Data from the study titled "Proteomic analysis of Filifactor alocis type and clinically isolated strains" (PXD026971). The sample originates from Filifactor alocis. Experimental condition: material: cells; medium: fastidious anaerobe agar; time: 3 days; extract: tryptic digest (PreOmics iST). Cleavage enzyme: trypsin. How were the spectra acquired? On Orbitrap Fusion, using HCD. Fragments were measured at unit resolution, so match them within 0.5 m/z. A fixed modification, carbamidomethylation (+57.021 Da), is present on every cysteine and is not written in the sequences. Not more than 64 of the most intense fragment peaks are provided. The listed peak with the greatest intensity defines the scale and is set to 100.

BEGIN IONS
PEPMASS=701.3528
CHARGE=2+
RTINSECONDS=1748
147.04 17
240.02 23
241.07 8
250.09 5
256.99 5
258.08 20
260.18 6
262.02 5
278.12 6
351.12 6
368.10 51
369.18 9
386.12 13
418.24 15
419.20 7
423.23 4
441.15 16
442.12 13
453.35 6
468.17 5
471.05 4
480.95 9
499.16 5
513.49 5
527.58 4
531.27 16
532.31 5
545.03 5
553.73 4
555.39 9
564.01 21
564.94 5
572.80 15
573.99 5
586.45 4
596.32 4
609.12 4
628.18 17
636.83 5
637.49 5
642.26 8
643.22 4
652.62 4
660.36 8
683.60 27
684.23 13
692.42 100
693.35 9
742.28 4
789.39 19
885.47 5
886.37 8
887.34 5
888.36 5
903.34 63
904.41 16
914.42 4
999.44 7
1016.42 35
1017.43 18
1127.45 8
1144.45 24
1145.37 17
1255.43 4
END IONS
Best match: EQQINEEIRDK 0.99
Modifications: none
Theoretical neutral mass: 1400.6896 Da
Mass error: +1.1 ppm
Share of listed intensity explained: 67%
From protein: Translation initiation factor IF-3 (infC, D6GPX8)
Measured neutral mass: 1400.691 Da
Peaks accounted for: 692.42: precursor-H2O++; 903.34: y_7+; 368.10: b_3-H2O+; 1016.42: y_8+; 1144.45: y_9+; 240.02: b_2-H2O+; 258.08: b_2+; 789.39: y_6+; 1017.43: y_8+ M+1; 1145.37: y_9+ M+1; 147.04: y_1+; 531.27: y_4+; 904.41: y_7+ M+1; 418.24: y_3+; 572.80: y_9++; 386.12: b_3+; 660.36: y_5+; 886.37: y_7-NH3+; 642.26: y_5-H2O+; 1127.45: y_9-NH3+; 999.44: y_8-NH3+; 885.47: y_7-H2O+; 262.02: y_2+; 499.16: b_4+; 887.34: y_7-NH3+ M+1; 636.83: y_10++; 532.31: y_4+ M+1; 596.32: b_5-NH3+; 742.28: b_6+